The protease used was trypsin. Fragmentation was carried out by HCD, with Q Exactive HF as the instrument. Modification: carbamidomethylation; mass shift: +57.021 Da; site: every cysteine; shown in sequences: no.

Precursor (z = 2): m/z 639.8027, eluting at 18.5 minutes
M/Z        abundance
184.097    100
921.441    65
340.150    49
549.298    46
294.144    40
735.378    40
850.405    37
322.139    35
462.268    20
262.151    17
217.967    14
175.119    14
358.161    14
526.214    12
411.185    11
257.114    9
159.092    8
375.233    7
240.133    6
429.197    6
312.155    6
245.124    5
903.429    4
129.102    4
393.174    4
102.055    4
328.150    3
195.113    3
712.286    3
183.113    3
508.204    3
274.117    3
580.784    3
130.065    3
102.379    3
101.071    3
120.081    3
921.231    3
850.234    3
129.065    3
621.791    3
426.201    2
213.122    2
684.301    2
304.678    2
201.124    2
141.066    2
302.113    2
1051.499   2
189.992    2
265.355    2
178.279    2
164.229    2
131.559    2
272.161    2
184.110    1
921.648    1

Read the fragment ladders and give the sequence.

The precursor sits at m/z 639.8027 with charge 2+, so the neutral mass is 1277.591 Da.

Reading the y ions from the C-terminus, with water plus a proton (19.018) as the start:
y1 175.119: +156.101 = R
y2 262.151: +87.032 = S
y3 375.233: +113.082 = L/I
y4 462.268: +87.035 = S
y5 549.298: +87.030 = S
y6 735.378: +186.080 = W
y7 850.405: +115.027 = D
y8 921.441: +71.036 = A
Final y -> MH+: 357.16 = a gap (residues unknown)

b ladder, read from the N-terminal end, beginning with a proton (1.007):
b(n) 358.161: +357.154 = a gap (residues unknown)
b(n) 429.197: +71.036 = A

Putting the steps together: (357.154 Da)ADWSSLSR. This is not a full sequence. L = Leu or Ile.

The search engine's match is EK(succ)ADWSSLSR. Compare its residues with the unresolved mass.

EK(succ) weighs 357.154, for the gap of 357.154.
Calculated mass 1277.589 Da; observed 1277.591 Da.

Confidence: very strong, 99%
Ions assigned: y1 = 175.119 | y2 = 262.151 | y3 = 375.233 | y4 = 462.268 | y5 = 549.298 | y6 = 735.378 | y7 = 850.405 | y8 = 921.441 | b2 = 358.161 | b3 = 429.197 | y2-NH3 = 245.124 | y8-H2O = 903.429 | b2-H2O = 340.150 | b3-H2O = 411.185 | b4-H2O = 526.214 | b5-H2O = 712.286 | a1 = 102.055 | int(SL-H2O) = 183.113 | int(SL) = 201.124 | int(WS) = 274.117 | int(DW) = 302.113 | immonium W = 159.092